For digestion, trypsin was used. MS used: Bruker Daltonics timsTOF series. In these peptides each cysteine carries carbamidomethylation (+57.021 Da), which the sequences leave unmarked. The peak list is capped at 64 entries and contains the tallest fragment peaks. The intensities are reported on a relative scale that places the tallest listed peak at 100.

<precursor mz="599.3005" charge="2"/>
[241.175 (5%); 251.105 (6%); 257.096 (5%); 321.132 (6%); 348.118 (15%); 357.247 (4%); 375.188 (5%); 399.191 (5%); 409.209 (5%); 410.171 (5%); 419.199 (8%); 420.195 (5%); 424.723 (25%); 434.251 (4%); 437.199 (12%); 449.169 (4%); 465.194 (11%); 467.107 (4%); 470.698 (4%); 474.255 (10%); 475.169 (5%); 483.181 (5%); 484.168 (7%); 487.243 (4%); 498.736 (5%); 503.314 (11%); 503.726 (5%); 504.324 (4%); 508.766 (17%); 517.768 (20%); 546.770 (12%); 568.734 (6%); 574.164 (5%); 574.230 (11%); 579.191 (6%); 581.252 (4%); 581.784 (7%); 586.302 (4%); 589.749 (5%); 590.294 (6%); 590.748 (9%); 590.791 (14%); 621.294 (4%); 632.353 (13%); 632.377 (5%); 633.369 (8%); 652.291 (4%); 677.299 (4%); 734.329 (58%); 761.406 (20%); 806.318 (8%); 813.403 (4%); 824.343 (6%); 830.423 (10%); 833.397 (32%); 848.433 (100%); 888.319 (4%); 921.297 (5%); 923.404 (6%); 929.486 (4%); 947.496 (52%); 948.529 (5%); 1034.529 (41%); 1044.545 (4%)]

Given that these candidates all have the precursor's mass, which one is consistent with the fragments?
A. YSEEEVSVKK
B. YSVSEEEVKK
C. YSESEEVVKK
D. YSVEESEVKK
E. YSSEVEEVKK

Option B. Matching b and y ions: 7 for A, 13 for B, 7 for C, 10 for D and 9 for E.

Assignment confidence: 99%
Marked peaks:
251.11 b2
357.25 y3-NH3
409.21 a4
419.20 b4-H2O
424.72 y7++
437.20 b4
474.26 y8++
503.31 y4
508.77 y9-H2O++
517.77 y9++
590.29 prec-H2O++
590.79 prec-NH3++
632.35 y5
761.41 y6
806.32 b7-H2O
824.34 b7
830.42 y7-H2O
848.43 y7
923.40 b8
929.49 y8-H2O
947.50 y8
1034.53 y9